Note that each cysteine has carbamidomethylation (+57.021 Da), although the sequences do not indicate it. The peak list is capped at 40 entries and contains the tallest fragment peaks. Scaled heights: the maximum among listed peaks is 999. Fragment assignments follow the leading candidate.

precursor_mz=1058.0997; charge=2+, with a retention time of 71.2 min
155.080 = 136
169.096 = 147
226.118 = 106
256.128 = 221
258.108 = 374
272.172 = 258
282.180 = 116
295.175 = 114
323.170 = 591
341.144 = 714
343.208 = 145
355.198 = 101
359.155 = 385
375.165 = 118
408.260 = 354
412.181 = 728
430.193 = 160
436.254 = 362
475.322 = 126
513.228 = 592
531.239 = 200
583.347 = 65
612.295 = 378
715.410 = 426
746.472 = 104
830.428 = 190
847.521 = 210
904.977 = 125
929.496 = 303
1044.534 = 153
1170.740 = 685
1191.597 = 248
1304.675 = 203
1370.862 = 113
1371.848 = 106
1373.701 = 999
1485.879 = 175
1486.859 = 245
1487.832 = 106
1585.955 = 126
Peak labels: 475.32 = y4, 746.47 = y7 +ASI, 847.52 = y8 +T, 1170.74 = y11 +PLI, 1370.86 = y13 +SL, 1485.88 = y14 +D, 258.11 = b2 +(+43.01)-DV, 359.16 = b3 +T, 430.19 = b4 +A, 531.24 = b5 +T, 341.14 = b3-H2O, 412.18 = b4-H2O, 513.23 = b5-H2O, 612.30 = b6-H2O, 583.35 = internal-PLITAS
Top candidate: (+43.01)-DVTATVDSLPLITASILSKK (almost certain)
Modifications: carbamylation on the N-terminus; Molecular formula: C93H163N23O32; Intensity explained: 46%; Backbone bonds with an ion: 10 of 19; Measured neutral mass: 2114.185 Da; Order taken from the database: D1-V2, S8-L9, P10-I12, A14-I16, L17-K20

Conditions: Biological source: Homo sapiens. The peptides come from proteins digested with trypsin. Fragmentation by HCD.